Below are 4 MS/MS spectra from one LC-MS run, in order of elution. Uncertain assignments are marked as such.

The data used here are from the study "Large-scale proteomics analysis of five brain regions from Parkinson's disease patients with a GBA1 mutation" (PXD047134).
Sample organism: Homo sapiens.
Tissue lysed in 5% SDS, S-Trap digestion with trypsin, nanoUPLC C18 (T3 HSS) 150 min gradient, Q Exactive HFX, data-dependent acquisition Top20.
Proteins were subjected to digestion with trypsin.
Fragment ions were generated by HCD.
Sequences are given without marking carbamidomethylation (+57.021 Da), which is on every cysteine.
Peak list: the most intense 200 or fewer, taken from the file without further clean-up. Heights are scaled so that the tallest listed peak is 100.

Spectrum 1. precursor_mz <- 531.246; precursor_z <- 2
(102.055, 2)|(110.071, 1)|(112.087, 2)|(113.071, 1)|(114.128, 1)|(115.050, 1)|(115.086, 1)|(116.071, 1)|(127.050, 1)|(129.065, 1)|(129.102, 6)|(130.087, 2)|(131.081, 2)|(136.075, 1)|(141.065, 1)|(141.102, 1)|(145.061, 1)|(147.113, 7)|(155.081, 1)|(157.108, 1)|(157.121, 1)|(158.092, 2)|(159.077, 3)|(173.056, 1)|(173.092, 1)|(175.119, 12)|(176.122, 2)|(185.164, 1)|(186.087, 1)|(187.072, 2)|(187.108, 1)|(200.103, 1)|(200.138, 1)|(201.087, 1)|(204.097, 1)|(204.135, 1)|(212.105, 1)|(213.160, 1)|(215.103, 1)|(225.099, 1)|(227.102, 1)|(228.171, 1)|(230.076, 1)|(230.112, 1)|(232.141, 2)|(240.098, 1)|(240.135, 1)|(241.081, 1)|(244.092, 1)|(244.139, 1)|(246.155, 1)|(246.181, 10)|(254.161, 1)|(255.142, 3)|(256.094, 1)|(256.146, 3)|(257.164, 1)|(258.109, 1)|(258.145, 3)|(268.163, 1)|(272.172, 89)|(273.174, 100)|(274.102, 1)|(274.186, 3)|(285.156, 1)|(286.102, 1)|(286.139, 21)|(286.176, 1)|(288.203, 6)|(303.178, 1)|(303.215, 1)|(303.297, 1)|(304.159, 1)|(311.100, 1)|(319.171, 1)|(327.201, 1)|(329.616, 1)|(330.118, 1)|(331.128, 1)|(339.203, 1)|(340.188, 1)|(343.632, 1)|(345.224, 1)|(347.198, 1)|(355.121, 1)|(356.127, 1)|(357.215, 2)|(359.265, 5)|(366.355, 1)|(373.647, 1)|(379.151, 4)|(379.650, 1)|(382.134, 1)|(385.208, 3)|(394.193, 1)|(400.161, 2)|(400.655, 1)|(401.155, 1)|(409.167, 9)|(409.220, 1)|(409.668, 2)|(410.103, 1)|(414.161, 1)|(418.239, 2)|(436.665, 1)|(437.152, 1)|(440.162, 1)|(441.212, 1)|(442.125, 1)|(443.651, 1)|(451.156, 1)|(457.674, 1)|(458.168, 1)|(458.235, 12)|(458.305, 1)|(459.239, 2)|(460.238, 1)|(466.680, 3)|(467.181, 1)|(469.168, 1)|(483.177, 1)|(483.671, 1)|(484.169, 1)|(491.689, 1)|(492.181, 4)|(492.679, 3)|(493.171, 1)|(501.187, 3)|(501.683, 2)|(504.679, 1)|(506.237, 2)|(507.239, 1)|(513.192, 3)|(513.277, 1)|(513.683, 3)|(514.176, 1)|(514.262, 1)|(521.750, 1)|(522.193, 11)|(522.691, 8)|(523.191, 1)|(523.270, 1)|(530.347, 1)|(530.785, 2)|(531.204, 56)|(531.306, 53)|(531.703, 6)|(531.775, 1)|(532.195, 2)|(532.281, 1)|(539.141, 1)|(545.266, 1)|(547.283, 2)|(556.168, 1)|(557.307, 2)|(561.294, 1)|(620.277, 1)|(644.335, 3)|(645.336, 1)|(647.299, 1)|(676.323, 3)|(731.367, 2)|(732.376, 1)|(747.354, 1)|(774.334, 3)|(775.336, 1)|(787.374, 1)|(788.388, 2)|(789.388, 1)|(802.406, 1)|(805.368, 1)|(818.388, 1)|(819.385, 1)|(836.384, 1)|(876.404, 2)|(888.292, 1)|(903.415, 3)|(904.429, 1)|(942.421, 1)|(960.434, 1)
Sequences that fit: {"TGN[+0.9840]GSSVPEGR": "fairly confident, 90%"}
Formula: C41H68N14O19
Matched intensity: 10%
Fragment matches: 175.119 [y1], 232.141 [y2], 458.235 [y4], 557.307 [y5], 644.335 [y6], 731.367 [y7], 788.388 [y8], 903.415 [y9], 960.434 [y10], 159.077 [b2], 274.102 [b3], 331.128 [b4], 157.108 [y1-H2O], 158.092 [y1-NH3], 441.212 [y4-NH3], 942.421 [y10-H2O], 141.065 [b2-H2O], 256.094 [b3-H2O], 131.081 [a2], 102.055 [immonium E], 112.087 [immonium R-NH3], 176.122 [y1 isotope], 459.239 [y4 isotope], 460.238 [y4 2nd isotope], 645.336 [y6 isotope], 732.376 [y7 isotope], 789.388 [y8 isotope]

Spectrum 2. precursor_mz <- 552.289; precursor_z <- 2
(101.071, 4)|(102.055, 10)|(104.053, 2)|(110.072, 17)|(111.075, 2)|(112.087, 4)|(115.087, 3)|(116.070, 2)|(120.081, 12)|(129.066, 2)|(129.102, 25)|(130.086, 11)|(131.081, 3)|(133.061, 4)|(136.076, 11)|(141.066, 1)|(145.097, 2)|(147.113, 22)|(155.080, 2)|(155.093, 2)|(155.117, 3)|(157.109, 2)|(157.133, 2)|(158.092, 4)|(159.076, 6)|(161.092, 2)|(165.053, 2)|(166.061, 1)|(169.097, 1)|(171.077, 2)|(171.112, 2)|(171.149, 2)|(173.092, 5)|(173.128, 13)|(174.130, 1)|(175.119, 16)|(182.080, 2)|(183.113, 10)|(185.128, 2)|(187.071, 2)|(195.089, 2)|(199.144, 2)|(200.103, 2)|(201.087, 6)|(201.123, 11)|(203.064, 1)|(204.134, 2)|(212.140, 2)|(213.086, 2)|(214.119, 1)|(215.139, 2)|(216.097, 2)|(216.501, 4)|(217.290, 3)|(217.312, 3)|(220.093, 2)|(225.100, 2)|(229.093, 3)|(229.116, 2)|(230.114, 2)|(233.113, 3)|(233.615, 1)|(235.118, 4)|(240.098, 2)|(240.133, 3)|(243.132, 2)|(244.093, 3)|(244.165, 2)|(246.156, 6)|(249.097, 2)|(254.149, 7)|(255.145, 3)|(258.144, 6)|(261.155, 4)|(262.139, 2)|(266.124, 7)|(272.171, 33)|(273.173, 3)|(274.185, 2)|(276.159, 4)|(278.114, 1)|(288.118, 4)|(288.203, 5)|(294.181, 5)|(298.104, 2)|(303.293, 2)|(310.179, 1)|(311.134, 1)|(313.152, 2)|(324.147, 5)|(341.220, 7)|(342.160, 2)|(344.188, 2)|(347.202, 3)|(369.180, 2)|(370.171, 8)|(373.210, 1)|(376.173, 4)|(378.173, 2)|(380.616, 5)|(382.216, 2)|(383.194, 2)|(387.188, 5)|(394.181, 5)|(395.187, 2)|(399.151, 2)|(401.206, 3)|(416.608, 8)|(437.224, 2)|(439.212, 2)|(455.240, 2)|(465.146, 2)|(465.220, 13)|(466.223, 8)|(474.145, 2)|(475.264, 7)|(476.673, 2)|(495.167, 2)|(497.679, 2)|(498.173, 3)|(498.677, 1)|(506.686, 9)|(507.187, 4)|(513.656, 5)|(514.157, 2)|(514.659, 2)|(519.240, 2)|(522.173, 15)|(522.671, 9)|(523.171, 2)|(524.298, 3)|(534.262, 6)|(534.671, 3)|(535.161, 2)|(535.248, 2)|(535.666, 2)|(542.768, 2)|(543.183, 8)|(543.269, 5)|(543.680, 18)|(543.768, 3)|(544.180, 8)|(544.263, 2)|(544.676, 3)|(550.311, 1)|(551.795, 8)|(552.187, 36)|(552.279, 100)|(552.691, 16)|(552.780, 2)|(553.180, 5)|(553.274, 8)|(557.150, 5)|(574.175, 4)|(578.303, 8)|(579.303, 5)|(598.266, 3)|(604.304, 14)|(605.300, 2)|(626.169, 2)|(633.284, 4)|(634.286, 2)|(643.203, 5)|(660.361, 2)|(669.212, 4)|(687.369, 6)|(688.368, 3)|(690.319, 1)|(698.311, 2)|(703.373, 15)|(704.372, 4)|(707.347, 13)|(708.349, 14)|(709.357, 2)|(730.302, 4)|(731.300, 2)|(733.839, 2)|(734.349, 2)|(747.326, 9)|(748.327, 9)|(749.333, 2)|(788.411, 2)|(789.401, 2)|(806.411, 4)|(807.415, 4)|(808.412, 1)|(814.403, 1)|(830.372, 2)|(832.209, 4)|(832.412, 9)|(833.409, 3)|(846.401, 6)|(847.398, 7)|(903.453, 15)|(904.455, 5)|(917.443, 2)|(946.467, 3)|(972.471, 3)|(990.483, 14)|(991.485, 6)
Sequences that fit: {"LSAEVEQATR": "confident, 99%"}
Formula: C45H78N14O18
Matched intensity: 19%
Fragment matches: 175.119 [y1], 347.202 [y3], 475.264 [y4], 604.304 [y5], 703.373 [y6], 832.412 [y7], 903.453 [y8], 990.483 [y9], 201.123 [b2], 401.206 [b4], 157.109 [y1-H2O], 158.092 [y1-NH3], 814.403 [y7-H2O], 972.471 [y9-H2O], 183.113 [b2-H2O], 254.149 [b3-H2O], 383.194 [b4-H2O], 173.128 [a2], 244.165 [a3], 373.210 [a4], 288.118 [internal SAE], 387.188 [internal SAEV], 101.071 [immonium Q], 102.055 [immonium E], 112.087 [immonium R-NH3], 174.130 [a2 isotope], 704.372 [y6 isotope], 833.409 [y7 isotope], 904.455 [y8 isotope], 991.485 [y9 isotope]

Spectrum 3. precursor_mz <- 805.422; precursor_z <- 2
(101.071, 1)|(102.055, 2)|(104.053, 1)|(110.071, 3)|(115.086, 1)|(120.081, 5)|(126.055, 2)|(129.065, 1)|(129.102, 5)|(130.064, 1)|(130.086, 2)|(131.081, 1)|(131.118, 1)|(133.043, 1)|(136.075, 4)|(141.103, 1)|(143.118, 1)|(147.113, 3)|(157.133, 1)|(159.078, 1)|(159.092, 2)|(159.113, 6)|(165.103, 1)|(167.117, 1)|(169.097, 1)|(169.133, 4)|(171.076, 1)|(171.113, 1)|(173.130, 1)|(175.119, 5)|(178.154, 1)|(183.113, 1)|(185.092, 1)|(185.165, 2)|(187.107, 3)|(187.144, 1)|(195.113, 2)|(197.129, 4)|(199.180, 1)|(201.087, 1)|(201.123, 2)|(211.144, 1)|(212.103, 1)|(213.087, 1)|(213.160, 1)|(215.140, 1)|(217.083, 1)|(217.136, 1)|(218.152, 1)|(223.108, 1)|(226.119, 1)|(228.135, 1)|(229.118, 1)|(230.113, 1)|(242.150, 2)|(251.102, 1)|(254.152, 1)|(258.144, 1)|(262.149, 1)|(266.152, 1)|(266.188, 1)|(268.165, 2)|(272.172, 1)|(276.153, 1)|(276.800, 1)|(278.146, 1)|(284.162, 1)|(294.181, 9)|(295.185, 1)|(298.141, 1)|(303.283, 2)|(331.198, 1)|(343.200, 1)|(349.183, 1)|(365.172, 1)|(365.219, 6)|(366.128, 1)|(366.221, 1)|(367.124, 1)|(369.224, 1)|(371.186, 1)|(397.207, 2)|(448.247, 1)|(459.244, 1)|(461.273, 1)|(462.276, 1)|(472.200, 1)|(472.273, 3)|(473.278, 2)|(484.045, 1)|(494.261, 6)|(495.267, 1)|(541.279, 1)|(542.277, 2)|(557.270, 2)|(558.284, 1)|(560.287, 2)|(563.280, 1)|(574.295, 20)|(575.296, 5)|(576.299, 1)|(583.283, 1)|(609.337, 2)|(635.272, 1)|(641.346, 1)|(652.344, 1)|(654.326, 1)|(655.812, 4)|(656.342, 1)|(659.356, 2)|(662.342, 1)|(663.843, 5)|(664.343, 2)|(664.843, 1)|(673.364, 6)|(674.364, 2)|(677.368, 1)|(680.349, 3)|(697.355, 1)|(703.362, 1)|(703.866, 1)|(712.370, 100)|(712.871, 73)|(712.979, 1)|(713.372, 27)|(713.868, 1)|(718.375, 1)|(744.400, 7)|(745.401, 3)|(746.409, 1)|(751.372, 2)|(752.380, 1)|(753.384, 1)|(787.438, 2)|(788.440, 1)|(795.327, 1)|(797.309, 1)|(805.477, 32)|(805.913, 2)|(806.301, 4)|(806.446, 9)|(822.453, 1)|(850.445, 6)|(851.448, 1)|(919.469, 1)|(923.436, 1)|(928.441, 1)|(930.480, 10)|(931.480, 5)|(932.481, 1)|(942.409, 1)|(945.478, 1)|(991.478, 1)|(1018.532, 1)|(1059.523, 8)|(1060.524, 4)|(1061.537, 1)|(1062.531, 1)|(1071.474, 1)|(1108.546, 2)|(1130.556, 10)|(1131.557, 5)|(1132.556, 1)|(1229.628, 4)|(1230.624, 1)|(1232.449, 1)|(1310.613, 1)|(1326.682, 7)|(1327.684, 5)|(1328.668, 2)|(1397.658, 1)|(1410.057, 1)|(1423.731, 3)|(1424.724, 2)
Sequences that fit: {"SVPPVAEWAVPQSSR": "confident, 99%"}
Formula: C72H112N20O22
Matched intensity: 69%
Fragment matches: 175.119 [y1], 262.149 [y2], 349.183 [y3], 574.295 [y5], 673.364 [y6], 744.400 [y7], 930.480 [y8], 1059.523 [y9], 1130.556 [y10], 1229.628 [y11], 1326.682 [y12], 663.843 [y12^2+], 1423.731 [y13], 712.370 [y13^2+], 187.107 [b2], 284.162 [b3], 557.270 [y5-NH3], 656.342 [y6-NH3], 703.362 [y13-H2O^2+], 169.097 [b2-H2O], 266.152 [b3-H2O], 462.276 [b5-H2O], 919.469 [b9-H2O], 1018.532 [b10-H2O], 159.113 [a2], 143.118 [internal VA-CO], 167.117 [internal PP-CO], 169.133 [internal VP-CO], 171.113 [internal VA], 195.113 [internal PP], 197.129 [internal VP], 201.087 [internal AE], 226.119 [internal PQ], 268.165 [internal PVA], 294.181 [internal VPP], 365.219 [internal PPVA], 397.207 [internal PVAE], 494.261 [internal PPVAE], 654.326 [internal PVAEWA], 101.071 [immonium Q], 102.055 [immonium E], 159.092 [immonium W], 295.185 [internal VPP isotope], 366.221 [internal PPVA isotope], 495.267 [internal PPVAE isotope], 575.296 [y5 isotope], 576.299 [y5 2nd isotope], 664.343 [y12^2+ isotope], 664.843 [y12^2+ 2nd isotope], 674.364 [y6 isotope], 703.866 [y13-H2O^2+ isotope], 712.871 [y13^2+ isotope], 713.372 [y13^2+ 2nd isotope], 713.868 [y13^2+ 3rd isotope], 745.401 [y7 isotope], 746.409 [y7 2nd isotope], 931.480 [y8 isotope], 932.481 [y8 2nd isotope], 1060.524 [y9 isotope], 1131.557 [y10 isotope], 1132.556 [y10 2nd isotope], 1230.624 [y11 isotope], 1327.684 [y12 isotope], 1424.724 [y13 isotope]

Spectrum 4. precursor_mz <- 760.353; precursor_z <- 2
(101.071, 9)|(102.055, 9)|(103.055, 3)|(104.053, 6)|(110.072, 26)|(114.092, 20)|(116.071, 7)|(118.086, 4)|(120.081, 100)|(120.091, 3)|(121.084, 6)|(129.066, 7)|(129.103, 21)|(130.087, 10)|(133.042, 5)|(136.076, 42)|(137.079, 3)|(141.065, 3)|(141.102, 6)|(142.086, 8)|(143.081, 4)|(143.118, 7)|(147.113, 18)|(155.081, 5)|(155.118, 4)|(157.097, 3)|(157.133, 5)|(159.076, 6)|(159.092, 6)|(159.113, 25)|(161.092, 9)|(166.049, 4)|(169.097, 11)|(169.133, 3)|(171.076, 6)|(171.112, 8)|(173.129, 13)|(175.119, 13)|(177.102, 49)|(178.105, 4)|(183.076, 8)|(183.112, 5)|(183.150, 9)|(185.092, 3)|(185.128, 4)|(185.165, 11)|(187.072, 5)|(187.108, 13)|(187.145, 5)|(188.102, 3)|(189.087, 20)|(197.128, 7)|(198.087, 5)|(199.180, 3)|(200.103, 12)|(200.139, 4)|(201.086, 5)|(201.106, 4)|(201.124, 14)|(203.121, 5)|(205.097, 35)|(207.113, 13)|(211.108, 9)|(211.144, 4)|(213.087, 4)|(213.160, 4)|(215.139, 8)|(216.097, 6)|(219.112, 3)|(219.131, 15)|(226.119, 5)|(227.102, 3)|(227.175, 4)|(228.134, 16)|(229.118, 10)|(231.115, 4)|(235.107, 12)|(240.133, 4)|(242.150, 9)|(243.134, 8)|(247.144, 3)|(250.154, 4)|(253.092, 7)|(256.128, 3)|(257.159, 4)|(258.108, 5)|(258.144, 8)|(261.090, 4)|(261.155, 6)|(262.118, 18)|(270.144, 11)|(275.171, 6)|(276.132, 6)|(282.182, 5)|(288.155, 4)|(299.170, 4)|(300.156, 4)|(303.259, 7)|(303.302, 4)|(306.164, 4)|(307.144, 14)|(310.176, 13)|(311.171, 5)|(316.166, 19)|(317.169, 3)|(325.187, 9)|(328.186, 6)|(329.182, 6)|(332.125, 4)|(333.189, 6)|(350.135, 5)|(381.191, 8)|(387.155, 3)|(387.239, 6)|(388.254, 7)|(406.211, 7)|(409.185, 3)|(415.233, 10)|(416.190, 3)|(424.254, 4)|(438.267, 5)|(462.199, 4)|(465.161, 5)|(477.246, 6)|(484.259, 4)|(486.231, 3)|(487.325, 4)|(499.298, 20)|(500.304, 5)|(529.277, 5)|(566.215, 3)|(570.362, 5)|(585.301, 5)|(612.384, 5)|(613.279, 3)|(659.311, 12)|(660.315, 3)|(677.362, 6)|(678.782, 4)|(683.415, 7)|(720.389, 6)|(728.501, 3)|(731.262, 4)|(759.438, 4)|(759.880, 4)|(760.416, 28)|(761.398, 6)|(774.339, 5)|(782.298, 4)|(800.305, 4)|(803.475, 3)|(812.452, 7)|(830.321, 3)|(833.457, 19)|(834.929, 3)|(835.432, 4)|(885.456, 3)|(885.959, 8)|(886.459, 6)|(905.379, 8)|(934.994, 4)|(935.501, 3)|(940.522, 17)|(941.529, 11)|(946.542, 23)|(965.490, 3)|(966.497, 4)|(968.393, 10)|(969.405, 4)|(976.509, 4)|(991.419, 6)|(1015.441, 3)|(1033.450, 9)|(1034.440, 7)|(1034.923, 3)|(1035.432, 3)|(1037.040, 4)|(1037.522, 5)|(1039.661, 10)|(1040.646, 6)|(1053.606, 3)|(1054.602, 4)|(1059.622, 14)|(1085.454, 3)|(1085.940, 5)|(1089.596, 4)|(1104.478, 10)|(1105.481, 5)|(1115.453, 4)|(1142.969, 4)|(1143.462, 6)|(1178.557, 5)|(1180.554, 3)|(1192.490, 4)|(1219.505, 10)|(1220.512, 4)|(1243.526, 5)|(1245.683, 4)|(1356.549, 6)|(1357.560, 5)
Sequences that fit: {"YADDSFTPAFVSTV": "tentative, 50%"}
Fragment matches: 118.086 [y1], 219.131 [y2], 306.164 [y3], 720.389 [y7], 235.107 [b2], 350.135 [b3], 465.161 [b4], 800.305 [b7], 968.393 [b9], 1115.453 [b10], 201.124 [y2-H2O], 288.155 [y3-H2O], 1037.522 [y10-H2O], 332.125 [b3-H2O], 782.298 [b7-H2O], 207.113 [a2], 120.081 [immonium F], 136.076 [immonium Y], 121.084 [immonium F isotope], 137.079 [immonium Y isotope], 969.405 [b9 isotope]